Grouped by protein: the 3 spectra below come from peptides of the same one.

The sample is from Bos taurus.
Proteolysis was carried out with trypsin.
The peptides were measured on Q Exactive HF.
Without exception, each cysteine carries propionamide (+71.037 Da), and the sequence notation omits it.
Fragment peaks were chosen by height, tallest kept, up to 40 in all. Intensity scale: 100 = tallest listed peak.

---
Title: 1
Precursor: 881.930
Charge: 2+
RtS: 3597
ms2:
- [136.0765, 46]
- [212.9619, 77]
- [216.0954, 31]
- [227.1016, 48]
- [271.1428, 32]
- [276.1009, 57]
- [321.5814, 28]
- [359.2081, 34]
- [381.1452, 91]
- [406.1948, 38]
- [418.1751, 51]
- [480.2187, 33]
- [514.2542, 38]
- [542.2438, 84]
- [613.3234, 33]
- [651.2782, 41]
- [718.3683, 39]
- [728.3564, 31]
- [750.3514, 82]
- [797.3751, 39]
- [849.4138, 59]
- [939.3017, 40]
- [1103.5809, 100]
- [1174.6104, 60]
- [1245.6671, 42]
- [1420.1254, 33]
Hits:
#1 VSPETVDSVVVGNVM[Oxidation]QS	0.99
Fragment assignments: 216.0954 y2-H2O | 271.1428 internal-VGN | 381.1452 y3 | 418.1751 internal-GNVM[Oxidation] | 480.2187 y4 | 514.2542 b5 | 613.3234 b6 | 651.2782 y6 | 728.3564 b7 | 750.3514 y7 | 797.3751 b8-H2O | 849.4138 y8

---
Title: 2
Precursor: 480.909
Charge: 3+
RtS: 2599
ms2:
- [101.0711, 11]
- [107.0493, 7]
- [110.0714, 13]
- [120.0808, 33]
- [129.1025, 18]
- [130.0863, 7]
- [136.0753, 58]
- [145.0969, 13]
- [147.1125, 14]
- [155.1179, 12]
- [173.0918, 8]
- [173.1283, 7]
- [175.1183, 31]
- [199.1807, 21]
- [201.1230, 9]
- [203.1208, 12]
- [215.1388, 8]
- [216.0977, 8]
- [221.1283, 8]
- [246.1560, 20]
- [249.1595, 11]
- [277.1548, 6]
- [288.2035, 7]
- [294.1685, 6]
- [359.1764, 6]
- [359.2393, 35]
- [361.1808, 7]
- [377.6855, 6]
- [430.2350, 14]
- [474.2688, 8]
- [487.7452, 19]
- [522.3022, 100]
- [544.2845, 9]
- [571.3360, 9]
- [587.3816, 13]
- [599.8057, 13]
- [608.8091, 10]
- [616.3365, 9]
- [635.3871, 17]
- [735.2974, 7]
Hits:
#1 VMQSSSDAIYLAR	0.99
Fragment assignments: 101.0711 Imm-Q | 136.0753 Imm-Y | 175.1183 y1 | 203.1208 a2 | 216.0977 internal-QS | 246.1560 y2 | 249.1595 internal-IY-CO | 277.1548 internal-IY | 359.1764 b3 | 359.2393 y3 | 522.3022 y4 | 635.3871 y5 | 735.2974 b7

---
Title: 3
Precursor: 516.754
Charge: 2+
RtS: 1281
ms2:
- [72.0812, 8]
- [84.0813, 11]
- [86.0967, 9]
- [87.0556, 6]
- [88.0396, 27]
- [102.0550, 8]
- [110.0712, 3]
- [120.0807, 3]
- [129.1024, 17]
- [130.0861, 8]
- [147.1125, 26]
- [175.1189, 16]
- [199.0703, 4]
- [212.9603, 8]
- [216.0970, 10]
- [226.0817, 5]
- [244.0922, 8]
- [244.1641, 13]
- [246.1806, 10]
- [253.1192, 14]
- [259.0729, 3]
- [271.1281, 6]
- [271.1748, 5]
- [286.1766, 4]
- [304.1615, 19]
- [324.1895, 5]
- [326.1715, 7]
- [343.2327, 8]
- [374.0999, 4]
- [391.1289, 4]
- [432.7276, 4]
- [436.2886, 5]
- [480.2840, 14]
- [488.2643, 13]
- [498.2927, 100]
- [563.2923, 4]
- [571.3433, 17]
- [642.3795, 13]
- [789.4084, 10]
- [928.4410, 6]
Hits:
#1 NEM[Oxidation]APVEVK	0.99
Fragment assignments: 72.0812 Imm-V | 84.0813 Imm-K-NH3 | 87.0556 a1 | 102.0550 Imm-E | 129.1024 y1-H2O | 130.0861 y1-NH3 | 147.1125 y1 | 216.0970 a2 | 226.0817 b2-H2O | 244.0922 b2 | 246.1806 y2 | 286.1766 y5 2+ | 326.1715 internal-PVE | 374.0999 b3-NH3 | 391.1289 b3 | 571.3433 y5 | 642.3795 y6 | 789.4084 y7

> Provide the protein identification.
3-ketoacyl-CoA thiolase, mitochondrial (ACAA2, Q3T0R7).

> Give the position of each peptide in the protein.
VSPETVDSVVVGNVMQS (46-62), VMQSSSDAIYLAR (59-71), NEMAPVEVK (201-209).

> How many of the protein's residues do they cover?
A total of 35 of 397 residues (9%).